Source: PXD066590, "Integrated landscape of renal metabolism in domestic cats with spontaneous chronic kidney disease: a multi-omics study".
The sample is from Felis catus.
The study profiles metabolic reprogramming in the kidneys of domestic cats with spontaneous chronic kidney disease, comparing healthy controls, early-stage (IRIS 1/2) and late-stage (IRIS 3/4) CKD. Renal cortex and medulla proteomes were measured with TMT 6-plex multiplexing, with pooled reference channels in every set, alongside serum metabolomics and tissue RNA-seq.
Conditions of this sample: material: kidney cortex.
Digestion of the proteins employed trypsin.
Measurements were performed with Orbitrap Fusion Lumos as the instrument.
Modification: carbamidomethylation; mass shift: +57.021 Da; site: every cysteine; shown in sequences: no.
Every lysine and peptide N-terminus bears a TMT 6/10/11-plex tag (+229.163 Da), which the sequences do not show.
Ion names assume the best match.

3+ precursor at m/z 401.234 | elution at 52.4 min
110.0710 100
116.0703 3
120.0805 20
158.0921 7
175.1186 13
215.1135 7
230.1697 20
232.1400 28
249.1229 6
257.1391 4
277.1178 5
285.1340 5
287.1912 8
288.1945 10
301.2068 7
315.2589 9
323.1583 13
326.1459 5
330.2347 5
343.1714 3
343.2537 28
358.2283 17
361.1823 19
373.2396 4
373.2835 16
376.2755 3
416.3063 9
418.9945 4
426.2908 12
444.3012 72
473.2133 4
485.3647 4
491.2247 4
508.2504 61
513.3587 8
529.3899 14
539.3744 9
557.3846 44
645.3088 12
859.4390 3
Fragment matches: 175.1186 = y1 | 232.1400 = y2 | 361.1823 = y3 | 508.2504 = y4 | 645.3088 = y5 | 323.1583 = y5²⁺ | 859.4390 = y7 | 343.2537 = b1 | 444.3012 = b2 | 557.3846 = b3 | 158.0921 = y1-NH3 | 215.1135 = y2-NH3 | 343.1714 = y3-H2O | 491.2247 = y4-NH3 | 426.2908 = b2-H2O | 539.3744 = b3-H2O | 315.2589 = a1 | 416.3063 = a2 | 529.3899 = a3 | 249.1229 = internal-FE-CO | 257.1391 = internal-HF-CO | 277.1178 = internal-FE | 285.1340 = internal-HF | 110.0710 = immonium H | 120.0805 = immonium F | 230.1697 = tag ion
What it could be:
  LTLHFEGR, firm, 99%
Modifications: only the fixed ones; Formula: C52[13C]4H89N14[15N]O14; Theoretical neutral mass: 1200.6818 Da; Intensity explained: 84%; Protein match: Protein-glutamine gamma-glutamyltransferase 2 (TGM2, A0ABI7XYT1); Protein's organism: Felis catus; Neutral mass: 1200.680 Da; Residues the ladder does not order: none